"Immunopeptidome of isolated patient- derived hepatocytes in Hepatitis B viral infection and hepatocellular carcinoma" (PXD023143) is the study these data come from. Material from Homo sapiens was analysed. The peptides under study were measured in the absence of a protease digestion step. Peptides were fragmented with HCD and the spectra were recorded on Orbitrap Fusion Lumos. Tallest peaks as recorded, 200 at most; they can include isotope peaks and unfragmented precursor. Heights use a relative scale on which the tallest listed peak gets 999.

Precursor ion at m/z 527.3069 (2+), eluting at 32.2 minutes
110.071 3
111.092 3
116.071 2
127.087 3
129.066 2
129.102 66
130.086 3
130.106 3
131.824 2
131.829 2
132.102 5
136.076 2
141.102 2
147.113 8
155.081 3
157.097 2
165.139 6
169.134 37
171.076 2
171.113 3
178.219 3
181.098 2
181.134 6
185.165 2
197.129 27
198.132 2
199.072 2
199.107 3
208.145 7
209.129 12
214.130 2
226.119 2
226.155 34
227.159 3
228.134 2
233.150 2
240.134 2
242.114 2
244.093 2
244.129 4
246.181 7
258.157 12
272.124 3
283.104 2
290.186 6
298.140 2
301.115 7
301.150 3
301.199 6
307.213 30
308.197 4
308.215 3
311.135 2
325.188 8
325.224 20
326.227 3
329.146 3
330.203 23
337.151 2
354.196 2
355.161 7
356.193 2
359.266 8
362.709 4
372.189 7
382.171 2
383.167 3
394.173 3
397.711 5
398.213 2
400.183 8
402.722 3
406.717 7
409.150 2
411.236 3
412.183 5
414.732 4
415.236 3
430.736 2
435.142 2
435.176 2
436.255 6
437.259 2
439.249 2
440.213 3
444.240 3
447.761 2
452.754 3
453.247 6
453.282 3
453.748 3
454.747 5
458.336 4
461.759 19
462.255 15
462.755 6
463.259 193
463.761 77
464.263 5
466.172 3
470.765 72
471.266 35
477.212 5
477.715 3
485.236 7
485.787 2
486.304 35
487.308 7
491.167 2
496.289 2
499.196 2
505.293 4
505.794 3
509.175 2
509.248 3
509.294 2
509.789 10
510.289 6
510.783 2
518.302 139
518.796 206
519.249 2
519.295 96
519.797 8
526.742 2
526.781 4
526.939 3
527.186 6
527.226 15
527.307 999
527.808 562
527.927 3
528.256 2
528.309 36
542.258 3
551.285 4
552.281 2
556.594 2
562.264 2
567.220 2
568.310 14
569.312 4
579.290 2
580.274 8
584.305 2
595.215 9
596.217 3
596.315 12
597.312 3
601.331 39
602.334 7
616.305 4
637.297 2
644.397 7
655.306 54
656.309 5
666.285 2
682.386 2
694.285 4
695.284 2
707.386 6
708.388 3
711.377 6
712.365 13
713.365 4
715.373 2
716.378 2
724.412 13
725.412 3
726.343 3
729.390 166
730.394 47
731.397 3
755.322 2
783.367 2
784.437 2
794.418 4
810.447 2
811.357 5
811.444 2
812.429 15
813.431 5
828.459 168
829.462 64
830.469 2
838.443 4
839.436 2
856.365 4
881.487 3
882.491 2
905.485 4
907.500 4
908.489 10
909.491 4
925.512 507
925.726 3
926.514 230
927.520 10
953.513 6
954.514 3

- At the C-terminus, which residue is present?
  It is leucine or isoleucine (L/I).

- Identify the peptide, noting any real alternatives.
  - KPVQDRPTL [near certain]

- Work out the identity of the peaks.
  132.102 is y1 | 169.134 is PV-CO internal | 171.113 is PT-CO internal | 181.098 is PT-H2O internal | 197.129 is PV internal | 198.132 is PV internal M+1 | 199.107 is PT internal | 208.145 is b2-H2O | 209.129 is b2-NH3 | 226.155 is b2 | 227.159 is b2 M+1 | 228.134 is VQ internal | 233.150 is y2 | 244.093 is QD internal | 307.213 is b3-H2O | 308.197 is b3-NH3 | 308.215 is b3-H2O M+1 | 325.188 is PVQ internal | 325.224 is b3 | 326.227 is b3 M+1 | 330.203 is y3 | 354.196 is b6-NH3^2+ | 356.193 is y6-H2O^2+ | 362.709 is b6^2+ | 402.722 is b7-NH3^2+ | 411.236 is b7^2+ | 414.732 is y7^2+ | 415.236 is y7^2+ M+1 | 436.255 is b4-NH3 | 437.259 is b4-NH3 M+1 | 440.213 is PVQD internal | 452.754 is b8-H2O^2+ | 453.247 is b8-NH3^2+ | 453.282 is b4 | 453.748 is b8-NH3^2+ M+1 | 454.747 is y8-NH3^2+ | 461.759 is b8^2+ | 463.259 is y8^2+ | 463.761 is y8^2+ M+1 | 464.263 is y8^2+ M+2 | 486.304 is y4 | 487.308 is y4 M+1 | 518.302 is p-H2O^2+ | 518.796 is p-NH3^2+ | 519.295 is p-NH3^2+ M+1 | 519.797 is p-NH3^2+ M+2 | 527.307 is p^2+ | 527.808 is p^2+ M+1 | 528.309 is p^2+ M+2 | 551.285 is b5-NH3 | 568.310 is b5 | 569.312 is b5 M+1 | 584.305 is y5-NH3 | 596.315 is PVQDR internal | 601.331 is y5 | 602.334 is y5 M+1 | 707.386 is b6-NH3 | 708.388 is b6-NH3 M+1 | 711.377 is y6-H2O | 712.365 is y6-NH3 | 713.365 is y6-NH3 M+1 | 724.412 is b6 | 725.412 is b6 M+1 | 729.390 is y6 | 730.394 is y6 M+1 | 731.397 is y6 M+2 | 810.447 is y7-H2O | 828.459 is y7 | 829.462 is y7 M+1 | 830.469 is y7 M+2 | 905.485 is b8-NH3 | 907.500 is y8-H2O | 908.489 is y8-NH3 | 909.491 is y8-NH3 M+1 | 925.512 is y8 | 926.514 is y8 M+1 | 927.520 is y8 M+2

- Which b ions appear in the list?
  b2, b3, b4, b5, b6, b7 and b8.

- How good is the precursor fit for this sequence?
  A theoretical m/z of 527.3062 puts the error at +1.3 ppm.

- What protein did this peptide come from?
  4-hydroxyphenylpyruvate dioxygenase (HPD, P32754), residues 338 to 346.